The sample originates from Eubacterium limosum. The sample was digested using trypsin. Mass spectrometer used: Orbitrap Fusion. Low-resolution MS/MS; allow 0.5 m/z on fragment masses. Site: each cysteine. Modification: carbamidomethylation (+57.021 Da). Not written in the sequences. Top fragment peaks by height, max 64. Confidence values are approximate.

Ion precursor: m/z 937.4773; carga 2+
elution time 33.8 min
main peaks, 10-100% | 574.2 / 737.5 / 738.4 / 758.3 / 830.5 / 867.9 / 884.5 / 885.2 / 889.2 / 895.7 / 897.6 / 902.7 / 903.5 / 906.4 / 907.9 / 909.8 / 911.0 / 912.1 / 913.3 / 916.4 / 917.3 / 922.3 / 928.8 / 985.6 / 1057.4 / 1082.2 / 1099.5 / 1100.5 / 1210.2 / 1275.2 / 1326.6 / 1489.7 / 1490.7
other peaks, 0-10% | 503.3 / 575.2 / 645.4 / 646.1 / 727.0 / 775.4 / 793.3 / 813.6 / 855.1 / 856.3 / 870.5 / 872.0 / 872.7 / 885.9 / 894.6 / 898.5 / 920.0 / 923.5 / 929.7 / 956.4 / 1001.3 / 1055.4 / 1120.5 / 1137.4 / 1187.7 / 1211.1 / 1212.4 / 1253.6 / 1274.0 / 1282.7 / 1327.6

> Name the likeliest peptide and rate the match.
LTGIYNINTFYAQAER, secure

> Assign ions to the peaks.
y4 503.3 | y5 574.2 | y6 737.5 | y7 884.5 | y8 985.6 | y9 1099.5 | y10 1212.4 | y11 1326.6 | y12 1489.7 | y14^2 830.5 | b7 775.4 | b10 1137.4 | y15-H2O^2 872.0 | b6-NH3 645.4 | b7-NH3 758.3 | b10-NH3 1120.5 | b11-H2O 1282.7 | y5+i 575.2 | y9+i 1100.5 | y11+i 1327.6 | y12+i 1490.7

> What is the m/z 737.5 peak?
m/z 737.5: y6, the last 6 residues (YAQAER), charge 1+.

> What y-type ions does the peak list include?
y4, y5, y6, y7, y8, y9, y10, y11, y12 and y14.

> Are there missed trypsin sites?
The peptide contains none.

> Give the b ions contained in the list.
b7 and b10.